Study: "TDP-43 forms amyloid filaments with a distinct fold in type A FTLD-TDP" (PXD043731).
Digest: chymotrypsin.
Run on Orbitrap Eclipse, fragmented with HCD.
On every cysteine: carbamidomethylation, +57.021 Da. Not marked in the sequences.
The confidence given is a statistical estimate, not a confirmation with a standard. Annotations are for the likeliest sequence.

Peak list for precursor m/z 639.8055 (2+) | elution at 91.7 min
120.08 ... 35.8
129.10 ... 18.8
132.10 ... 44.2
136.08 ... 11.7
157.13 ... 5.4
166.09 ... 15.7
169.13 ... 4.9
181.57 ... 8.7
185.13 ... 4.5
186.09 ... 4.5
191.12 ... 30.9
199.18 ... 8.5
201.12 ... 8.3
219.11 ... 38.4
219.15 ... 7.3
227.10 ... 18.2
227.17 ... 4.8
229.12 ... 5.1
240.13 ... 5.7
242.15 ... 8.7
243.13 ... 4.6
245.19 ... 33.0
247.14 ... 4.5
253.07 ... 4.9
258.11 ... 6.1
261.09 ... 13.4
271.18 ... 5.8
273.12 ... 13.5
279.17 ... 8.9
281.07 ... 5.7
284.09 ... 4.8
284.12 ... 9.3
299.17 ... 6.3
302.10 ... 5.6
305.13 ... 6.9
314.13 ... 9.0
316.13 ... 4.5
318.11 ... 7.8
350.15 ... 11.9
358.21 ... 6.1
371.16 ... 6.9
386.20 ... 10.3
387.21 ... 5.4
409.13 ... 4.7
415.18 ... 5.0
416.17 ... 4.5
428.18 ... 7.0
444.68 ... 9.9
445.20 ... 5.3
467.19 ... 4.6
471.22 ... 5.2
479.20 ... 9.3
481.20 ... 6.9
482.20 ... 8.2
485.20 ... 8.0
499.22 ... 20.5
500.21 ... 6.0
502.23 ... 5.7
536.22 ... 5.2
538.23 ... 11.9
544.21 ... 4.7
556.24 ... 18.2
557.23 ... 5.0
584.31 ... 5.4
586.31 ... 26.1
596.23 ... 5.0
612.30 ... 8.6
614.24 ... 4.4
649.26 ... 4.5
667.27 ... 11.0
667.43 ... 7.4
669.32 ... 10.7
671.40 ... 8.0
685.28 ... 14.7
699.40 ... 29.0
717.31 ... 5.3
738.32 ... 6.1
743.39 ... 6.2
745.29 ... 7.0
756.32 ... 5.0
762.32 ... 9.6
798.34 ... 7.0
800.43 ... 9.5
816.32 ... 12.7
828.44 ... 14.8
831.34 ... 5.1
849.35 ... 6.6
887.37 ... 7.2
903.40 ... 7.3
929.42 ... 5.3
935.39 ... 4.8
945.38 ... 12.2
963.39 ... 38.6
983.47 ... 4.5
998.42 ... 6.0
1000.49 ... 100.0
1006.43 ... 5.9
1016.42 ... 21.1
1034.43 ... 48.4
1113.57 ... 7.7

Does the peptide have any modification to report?
No, none.

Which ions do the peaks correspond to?
1034.43 -> b11, 132.10 -> y1, 963.39 -> b10, 219.11 -> b2, 120.08 -> imm F, 245.19 -> y2, 191.12 -> a2, 1016.42 -> b11-H2O, 499.22 -> internal-PESGGA, 273.12 -> internal-SGGA, 945.38 -> b10-H2O, 350.15 -> b3, 762.32 -> b7, 800.43 -> y9, 284.12 -> internal-EGP, 479.20 -> b4, 314.13 -> internal-PES, 242.15 -> internal-GAI, 318.11 -> internal-MEG, 428.18 -> internal-PESGG, 371.16 -> internal-GPES, 849.35 -> b8, 299.17 -> internal-GGAI, 743.39 -> y8, 1006.43 -> a11, 536.22 -> b5, 831.34 -> b8-H2O, 935.39 -> a10, 227.17 -> y2-H2O, 186.09 -> internal-GGA

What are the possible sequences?
AFMEGPESGGAIL (confidence 0.99)

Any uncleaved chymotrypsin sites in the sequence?
Missed sites: 1, after F2.

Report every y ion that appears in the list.
y1, y2, y8 and y9.

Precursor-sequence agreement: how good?
m/z (calc) = 639.8054; error = +0.2 ppm.

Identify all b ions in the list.
b2, b3, b4, b5, b7, b8, b10 and b11.